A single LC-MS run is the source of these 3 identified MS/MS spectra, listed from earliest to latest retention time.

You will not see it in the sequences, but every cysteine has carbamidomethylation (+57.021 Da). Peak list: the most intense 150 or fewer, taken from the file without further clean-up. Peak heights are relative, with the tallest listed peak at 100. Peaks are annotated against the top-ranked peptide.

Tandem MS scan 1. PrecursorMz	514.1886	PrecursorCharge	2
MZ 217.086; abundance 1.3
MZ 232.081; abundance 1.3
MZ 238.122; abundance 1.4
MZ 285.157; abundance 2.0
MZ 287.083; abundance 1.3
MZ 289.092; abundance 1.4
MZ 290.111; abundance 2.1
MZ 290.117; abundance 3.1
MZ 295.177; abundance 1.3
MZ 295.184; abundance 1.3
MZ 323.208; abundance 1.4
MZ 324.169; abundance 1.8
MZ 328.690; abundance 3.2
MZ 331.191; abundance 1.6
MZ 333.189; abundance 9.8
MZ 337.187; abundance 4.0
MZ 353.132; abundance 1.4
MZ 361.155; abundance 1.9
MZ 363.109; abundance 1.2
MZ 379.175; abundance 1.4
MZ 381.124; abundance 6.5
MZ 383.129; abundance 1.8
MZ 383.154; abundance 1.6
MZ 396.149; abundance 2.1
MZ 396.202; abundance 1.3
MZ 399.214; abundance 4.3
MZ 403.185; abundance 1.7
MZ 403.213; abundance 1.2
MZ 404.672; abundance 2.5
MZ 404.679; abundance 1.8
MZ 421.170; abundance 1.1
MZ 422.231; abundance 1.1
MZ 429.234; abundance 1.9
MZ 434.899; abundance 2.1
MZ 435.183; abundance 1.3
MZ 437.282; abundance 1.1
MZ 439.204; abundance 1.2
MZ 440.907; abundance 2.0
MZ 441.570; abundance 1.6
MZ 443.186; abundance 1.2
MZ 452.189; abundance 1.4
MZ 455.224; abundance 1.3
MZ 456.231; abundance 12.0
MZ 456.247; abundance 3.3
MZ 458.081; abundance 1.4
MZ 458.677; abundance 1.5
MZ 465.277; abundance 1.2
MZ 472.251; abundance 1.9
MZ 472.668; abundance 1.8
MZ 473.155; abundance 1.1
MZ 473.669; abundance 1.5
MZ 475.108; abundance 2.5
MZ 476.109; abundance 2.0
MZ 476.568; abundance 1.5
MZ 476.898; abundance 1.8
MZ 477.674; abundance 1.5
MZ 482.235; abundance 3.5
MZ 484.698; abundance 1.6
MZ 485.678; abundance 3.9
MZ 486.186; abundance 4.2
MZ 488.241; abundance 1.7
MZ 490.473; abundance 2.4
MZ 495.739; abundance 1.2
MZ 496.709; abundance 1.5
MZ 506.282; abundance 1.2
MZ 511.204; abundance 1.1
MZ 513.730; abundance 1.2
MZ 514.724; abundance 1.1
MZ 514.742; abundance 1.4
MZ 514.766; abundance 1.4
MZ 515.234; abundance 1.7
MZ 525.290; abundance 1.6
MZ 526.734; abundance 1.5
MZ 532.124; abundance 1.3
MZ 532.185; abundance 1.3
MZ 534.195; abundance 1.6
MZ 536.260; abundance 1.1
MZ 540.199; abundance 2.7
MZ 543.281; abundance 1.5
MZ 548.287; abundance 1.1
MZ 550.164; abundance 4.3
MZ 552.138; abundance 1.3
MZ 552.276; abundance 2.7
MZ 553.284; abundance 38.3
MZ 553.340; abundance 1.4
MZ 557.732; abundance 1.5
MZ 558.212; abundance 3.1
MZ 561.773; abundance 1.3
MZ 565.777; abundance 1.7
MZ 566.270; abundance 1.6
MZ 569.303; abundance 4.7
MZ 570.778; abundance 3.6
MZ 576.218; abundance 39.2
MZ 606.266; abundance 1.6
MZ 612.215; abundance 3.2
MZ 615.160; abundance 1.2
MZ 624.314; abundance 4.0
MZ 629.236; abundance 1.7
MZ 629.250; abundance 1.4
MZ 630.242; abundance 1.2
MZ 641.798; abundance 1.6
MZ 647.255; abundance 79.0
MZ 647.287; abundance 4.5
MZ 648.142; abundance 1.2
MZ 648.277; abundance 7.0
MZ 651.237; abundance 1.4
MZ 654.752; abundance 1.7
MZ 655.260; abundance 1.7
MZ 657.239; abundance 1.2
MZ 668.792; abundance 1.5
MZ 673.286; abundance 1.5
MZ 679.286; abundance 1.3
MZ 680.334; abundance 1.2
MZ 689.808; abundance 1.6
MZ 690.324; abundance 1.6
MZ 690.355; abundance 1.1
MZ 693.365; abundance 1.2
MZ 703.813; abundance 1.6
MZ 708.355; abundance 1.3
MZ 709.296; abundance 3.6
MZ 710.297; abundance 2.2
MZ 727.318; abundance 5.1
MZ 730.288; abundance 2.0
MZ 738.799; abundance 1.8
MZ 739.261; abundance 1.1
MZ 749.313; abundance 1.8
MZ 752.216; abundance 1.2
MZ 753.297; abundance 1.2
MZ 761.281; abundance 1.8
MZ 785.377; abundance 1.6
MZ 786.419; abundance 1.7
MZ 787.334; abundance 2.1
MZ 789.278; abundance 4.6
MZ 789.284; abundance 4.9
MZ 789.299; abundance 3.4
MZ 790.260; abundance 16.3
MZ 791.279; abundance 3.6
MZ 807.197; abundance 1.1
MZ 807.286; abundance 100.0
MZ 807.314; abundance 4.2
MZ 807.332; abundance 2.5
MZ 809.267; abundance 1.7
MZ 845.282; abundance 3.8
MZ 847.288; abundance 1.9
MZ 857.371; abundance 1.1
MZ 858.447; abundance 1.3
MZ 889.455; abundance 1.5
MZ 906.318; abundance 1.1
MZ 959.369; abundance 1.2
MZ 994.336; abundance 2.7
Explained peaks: y3 +GTR 333.189 | y4 +Y[Phospho] 576.218 | y5 +A 647.255 | y6 +C 807.286 | y7++ +Y 485.678 | b3 +GYC 381.124 | b6 +AY[Phospho]G 752.216 | y4-H2O 558.212 | y5-H2O 629.250 | y6-H2O 789.278 | y6-NH3 790.260 | b3-H2O 363.109 | a3 353.132 | int CAY[Phospho] 475.108 | int CAY[Phospho]G 532.124
Sequences that fit:
1. GYCAY[Phospho]GTR: confident
PTMs: phosphorylation on Y5 | Monoisotopic mass: 1026.3630 Da | Precursor error: -0.4 ppm | From protein: E3 ubiquitin-protein ligase makorin-2 (MKRN2, Q9H000) | Organism: Homo sapiens | Neutral mass: 1026.363 Da

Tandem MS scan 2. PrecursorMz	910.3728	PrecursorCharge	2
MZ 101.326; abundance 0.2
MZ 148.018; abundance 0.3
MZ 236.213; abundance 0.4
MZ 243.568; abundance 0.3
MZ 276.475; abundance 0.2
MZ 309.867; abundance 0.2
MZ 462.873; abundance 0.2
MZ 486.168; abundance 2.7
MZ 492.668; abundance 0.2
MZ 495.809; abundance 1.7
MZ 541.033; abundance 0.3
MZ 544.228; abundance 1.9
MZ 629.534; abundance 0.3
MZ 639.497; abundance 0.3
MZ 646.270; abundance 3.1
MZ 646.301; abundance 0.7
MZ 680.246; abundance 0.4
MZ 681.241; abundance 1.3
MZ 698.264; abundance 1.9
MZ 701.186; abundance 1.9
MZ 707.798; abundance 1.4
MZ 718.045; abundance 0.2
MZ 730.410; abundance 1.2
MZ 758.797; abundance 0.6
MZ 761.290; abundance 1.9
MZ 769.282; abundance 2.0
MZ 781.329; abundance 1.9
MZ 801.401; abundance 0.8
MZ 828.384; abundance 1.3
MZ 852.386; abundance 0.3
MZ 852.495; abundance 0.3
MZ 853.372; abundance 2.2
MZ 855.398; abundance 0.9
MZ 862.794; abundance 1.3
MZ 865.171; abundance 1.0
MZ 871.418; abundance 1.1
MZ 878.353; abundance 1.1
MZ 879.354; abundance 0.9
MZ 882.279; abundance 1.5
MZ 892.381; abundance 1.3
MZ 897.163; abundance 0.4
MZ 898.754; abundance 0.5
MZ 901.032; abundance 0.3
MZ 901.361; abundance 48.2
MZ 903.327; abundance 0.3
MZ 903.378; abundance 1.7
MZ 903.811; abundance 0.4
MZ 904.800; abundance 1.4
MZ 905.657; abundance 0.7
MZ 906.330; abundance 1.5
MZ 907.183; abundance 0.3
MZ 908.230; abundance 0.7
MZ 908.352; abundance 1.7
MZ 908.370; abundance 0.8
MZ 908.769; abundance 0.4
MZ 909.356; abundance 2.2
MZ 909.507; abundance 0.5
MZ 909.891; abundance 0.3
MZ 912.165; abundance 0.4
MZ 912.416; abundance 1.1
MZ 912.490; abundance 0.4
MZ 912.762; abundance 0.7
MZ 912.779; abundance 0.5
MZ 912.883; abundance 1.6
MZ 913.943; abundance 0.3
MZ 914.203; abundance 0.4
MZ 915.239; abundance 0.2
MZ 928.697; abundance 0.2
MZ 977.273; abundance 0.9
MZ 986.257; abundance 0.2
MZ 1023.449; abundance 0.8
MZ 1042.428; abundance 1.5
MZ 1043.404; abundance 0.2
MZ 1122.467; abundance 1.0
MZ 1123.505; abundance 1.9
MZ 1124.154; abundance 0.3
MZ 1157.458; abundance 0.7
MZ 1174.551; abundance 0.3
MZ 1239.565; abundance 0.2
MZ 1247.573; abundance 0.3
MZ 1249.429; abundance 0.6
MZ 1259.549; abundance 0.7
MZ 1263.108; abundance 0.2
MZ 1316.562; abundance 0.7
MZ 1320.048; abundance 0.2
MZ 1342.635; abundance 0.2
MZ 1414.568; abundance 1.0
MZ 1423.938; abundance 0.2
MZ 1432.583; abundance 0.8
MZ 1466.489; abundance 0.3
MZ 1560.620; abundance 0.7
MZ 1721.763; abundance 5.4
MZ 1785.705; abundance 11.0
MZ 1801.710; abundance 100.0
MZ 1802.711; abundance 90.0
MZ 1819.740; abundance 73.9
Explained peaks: y4 646.270 | y5 +D 761.290 | y6 +F 908.352 | y8 +TL 1122.467 | y9 +H 1259.549 | y10 +G 1316.562 | y12 +ED 1560.620 | b6 698.264 | y11-NH3 1414.568 | y11-NH3++ 707.798 | b4-H2O 486.168 | b6-H2O 680.246 | b6-NH3 681.241 | b9-NH3 1042.428 | b10-NH3 1157.458 | precursor-H2O++ 901.361 | precursor 1819.740
Sequences that fit:
1. QMEDGHTLFDY[Phospho]EVR: probable
PTMs: phosphorylation on Y11 | Monoisotopic mass: 1818.7284 Da | Precursor error: +1.4 ppm | From protein: E3 ubiquitin-protein ligase UHRF1 (UHRF1, Q96T88) | Organism: Homo sapiens | Neutral mass: 1818.731 Da

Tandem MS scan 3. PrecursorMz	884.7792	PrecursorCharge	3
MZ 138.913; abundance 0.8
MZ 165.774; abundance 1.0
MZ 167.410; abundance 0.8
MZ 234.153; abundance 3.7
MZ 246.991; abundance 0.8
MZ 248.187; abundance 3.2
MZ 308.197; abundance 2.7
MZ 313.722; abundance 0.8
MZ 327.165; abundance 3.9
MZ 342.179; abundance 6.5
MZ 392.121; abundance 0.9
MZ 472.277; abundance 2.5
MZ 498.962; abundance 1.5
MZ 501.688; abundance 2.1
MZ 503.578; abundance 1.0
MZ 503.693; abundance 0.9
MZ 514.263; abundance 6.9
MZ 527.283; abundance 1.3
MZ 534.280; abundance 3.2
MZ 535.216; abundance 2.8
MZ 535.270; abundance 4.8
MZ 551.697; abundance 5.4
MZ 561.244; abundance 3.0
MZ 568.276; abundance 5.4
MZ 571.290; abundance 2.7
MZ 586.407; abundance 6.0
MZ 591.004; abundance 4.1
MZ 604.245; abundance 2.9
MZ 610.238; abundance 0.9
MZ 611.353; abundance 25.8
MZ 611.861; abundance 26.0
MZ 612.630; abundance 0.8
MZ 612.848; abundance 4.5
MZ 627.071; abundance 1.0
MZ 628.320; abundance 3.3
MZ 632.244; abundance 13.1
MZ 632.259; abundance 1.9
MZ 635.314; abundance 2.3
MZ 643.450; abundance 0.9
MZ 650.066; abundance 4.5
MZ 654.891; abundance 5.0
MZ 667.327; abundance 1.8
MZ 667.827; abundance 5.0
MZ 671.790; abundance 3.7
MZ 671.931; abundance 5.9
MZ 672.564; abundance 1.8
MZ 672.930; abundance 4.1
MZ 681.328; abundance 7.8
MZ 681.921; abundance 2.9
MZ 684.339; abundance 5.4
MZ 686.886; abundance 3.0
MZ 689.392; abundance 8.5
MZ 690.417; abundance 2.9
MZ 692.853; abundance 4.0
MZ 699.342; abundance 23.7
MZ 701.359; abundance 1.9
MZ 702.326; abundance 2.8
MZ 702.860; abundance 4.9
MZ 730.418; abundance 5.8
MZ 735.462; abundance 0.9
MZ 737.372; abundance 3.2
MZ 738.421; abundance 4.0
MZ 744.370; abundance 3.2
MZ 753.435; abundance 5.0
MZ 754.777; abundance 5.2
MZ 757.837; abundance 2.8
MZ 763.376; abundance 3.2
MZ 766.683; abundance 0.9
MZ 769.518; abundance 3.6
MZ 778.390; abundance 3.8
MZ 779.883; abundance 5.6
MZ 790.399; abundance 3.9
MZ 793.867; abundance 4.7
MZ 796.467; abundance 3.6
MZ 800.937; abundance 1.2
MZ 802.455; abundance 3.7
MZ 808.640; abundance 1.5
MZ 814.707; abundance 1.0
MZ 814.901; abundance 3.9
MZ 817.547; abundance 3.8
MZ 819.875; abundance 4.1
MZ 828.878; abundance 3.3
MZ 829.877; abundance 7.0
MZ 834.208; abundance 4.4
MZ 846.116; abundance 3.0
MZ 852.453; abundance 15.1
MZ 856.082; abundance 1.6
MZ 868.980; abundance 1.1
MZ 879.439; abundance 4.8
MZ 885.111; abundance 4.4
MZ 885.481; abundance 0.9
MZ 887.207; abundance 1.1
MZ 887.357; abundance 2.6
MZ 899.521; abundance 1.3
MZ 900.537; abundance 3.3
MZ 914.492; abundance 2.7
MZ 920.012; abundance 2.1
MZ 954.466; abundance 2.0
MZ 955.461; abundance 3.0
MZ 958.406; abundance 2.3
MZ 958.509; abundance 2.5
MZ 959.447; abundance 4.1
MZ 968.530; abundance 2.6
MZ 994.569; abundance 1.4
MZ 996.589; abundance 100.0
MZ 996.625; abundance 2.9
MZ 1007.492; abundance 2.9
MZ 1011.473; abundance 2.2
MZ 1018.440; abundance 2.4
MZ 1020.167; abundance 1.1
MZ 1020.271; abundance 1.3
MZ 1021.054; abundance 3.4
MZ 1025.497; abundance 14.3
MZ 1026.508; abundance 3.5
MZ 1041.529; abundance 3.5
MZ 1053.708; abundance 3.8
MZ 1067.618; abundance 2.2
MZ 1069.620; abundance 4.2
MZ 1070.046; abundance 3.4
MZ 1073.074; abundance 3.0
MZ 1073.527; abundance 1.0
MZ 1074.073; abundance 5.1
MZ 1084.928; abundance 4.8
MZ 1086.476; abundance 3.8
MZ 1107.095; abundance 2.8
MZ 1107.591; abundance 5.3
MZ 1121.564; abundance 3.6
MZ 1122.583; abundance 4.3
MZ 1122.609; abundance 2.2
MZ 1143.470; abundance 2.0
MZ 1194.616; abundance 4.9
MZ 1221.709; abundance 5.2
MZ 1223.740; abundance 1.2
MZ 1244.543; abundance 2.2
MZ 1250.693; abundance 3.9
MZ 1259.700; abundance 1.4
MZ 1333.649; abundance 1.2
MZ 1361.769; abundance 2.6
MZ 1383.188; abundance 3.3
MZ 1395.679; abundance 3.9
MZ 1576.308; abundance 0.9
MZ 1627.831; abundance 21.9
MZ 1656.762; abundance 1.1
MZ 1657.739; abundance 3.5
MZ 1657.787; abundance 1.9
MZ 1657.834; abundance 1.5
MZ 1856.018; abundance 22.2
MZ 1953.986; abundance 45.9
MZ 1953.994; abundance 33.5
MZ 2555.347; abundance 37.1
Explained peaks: y7 689.392 | y10 +PPL 996.589 | y11 +A 1067.618 | y13 +PG 1221.709 | y13++ 611.353 | y17 1627.831 | y21 1953.986 | y22++ +Q 1041.529 | y23++ +G 1070.046 | b5 342.179 | b7 +AT 514.263 | b8 +G 571.290 | b9 +Q 699.342 | b12 +PGT 954.466 | b13 +A 1025.497 | b20 1656.762 | y14-H2O++ 692.853 | y15-H3PO4 1361.769 | y18-H3PO4++ 800.937 | y21-H3PO4 1856.018 | y23-H3PO4++ 1021.054 | y25-H3PO4++ 1107.095 | b9-H2O 681.328 | b10-H2O 778.390 | b13-H2O 1007.492 | b17-H3PO4 1333.649 | int PPL 308.197 | int PGTA 327.165 | b13 isotope 1026.508 | y25-H3PO4++ isotope 1107.591
Sequences that fit:
1. GAAAAATGQPGTAPAGT[Phospho]PGAPPLAGMAIVK: probable
PTMs: phosphorylation on T17 | Monoisotopic mass: 2651.3142 Da | Precursor error: +0.6 ppm | From protein: Transcription intermediary factor 1-beta (TRIM28, Q13263) | Organism: Homo sapiens | Neutral mass: 2651.316 Da

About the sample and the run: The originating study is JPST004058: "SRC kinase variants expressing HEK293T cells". The origin of the sample is Homo sapiens. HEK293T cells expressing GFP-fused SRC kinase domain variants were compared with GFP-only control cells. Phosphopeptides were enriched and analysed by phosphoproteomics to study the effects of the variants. The sample: strain: HEK293T; material: cell lysate; extract: TiO2 phosphopeptide enrichment. Digestion was done with trypsin.